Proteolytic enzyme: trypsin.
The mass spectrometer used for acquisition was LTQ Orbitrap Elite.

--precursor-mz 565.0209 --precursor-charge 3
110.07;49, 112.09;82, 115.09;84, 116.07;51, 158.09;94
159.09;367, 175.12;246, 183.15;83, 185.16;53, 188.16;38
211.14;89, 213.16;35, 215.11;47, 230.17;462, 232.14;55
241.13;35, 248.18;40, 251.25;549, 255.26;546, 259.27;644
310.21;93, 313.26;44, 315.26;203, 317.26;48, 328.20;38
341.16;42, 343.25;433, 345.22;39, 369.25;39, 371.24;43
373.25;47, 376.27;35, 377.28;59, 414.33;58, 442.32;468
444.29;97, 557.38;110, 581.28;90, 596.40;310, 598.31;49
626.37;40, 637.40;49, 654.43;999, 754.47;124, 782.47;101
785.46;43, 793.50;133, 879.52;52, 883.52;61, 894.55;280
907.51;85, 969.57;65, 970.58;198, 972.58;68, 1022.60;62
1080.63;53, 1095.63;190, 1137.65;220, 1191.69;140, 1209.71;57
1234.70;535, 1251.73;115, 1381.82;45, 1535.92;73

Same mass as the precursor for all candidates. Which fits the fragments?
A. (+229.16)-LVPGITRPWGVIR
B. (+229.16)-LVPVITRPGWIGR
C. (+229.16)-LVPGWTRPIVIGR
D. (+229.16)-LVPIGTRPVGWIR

C ((+229.16)-LVPGWTRPIVIGR). Matched b and y ions: 8 for A, 7 for B, 13 for C and 6 for D.

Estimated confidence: 99%
Ions assigned:
y6	654.43
y11-NH3	1234.70
b2	442.32
whole tag	230.17
b1	343.25
W immonium	159.09
b4	596.40
y8-NH3	894.55
y1	175.12
y10-NH3	1137.65
a1	315.26
y7-NH3	793.50
y11	1251.73
y5	557.38
b5	782.47
y4	444.29
y1-NH3	158.09
PIV internal	310.21
PI internal	211.14
PI-CO internal	183.15
R-NH3 immonium	112.09
b7-NH3	1022.60
b6	883.52
a2	414.33
y2	232.14
IV-CO internal	185.16
y9-NH3	1080.63
y6-NH3	637.40
PGWTR internal	598.31
y2-NH3	215.11
PGW internal	341.16
y11++	626.37
y3	345.22
y3-NH3	328.20
IV internal	213.16